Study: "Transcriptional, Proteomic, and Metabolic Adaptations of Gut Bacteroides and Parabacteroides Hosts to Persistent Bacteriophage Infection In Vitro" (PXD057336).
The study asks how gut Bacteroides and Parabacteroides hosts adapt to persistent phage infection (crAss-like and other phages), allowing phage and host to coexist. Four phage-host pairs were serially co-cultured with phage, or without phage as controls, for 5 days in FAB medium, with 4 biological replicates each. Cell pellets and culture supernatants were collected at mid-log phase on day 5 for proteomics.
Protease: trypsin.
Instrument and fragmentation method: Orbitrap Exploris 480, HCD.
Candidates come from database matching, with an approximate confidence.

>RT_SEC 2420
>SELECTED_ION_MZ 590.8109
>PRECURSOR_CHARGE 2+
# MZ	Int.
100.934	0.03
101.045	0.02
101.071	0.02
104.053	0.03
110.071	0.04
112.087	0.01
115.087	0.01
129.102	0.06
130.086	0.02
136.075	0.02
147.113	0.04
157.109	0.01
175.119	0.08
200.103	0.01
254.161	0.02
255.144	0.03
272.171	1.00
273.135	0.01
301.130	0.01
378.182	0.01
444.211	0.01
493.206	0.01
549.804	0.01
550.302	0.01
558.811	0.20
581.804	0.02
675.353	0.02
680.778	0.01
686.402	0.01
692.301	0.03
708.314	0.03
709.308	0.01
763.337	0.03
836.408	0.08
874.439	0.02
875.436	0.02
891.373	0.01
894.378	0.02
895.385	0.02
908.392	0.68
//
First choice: RPFTAIM(+15.99)GGSK
Confidence: 90%
Alternatives: none found
Modified residues: oxidation on M7
Calculated mass: 1179.6070 Da
Intensity explained: 15%
Cleavages seen: 3 of 10
Stretches of unproven order: R1-P2, F3-I6, M7-S10
Explained peaks: 104.053 is imm M, 112.087 is imm R-17, 129.102 is y1-18, 130.086 is y1-17, 147.113 is y1, 254.161 is b2, 558.811 is precursor-64^2, 581.804 is precursor-18^2, 686.402 is b6
Likely co-fragmented peptide: KNTPYAAQMAAQDC(+57.02)AK, 3+, precursor 589.94. Ions: 378.182 is y3, 493.206 is y4, 692.301 is y6, 763.337 is y7, 874.439 is b8, 894.378 is y8